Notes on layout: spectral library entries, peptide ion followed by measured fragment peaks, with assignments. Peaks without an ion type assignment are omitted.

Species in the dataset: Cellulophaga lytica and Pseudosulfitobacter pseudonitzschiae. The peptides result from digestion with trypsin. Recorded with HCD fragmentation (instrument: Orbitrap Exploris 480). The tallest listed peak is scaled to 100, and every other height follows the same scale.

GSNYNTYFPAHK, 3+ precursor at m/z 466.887
• 452.262=100 y4
• 136.076=99 imm. Y
• 120.081=92 imm. F
• 599.331=57 y5
• 284.172=30 y2
• 145.061=29 b2
• 117.066=24 a2
• 129.102=23 y1-H2O
• 110.071=21 imm. H
• 147.113=14 y1
• 977.476=14 y8
• 127.050=14 b2-H2O
• 306.157=14 int. PAH
• 434.253=13 y4-H2O
• 226.635=12 y4++
• 266.161=11 y2-H2O
• 355.208=11 y3
• 619.247=9 b6-H2O
• 130.087=8 y1-NH3
• 620.232=8 b6-NH3
• 379.163=6 int. YNT
• 960.463=6 y8-NH3
• 480.736=5 y8-NH3++
• 392.159=5 int. NYN
• 637.255=5 b6
• 259.105=4 b3
Chance of being right: 0.99

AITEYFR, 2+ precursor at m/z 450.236
• 715.341=100 y5
• 157.134=60 a2
• 485.251=23 y3
• 614.293=15 y4
• 185.129=14 b2
• 175.119=7 y1
• 231.098=5 int. TE
• 203.103=5 int. TE-CO
• 120.081=4 imm. F
• 468.224=4 y3-NH3
• 305.161=3 y2-NH3
• 322.187=3 y2
• 405.710=3 y6-H2O++
• 394.159=2 int. TEY
• 697.331=2 y5-H2O
• 596.282=2 y4-H2O
• 828.426=2 y6
• 187.144=2 int. IT-CO
• 441.232=2 prec-H2O++
• 136.076=1 imm. Y
• 215.139=1 int. IT
• 286.177=1 b3
• 358.174=1 y5++
Chance of being right: 0.99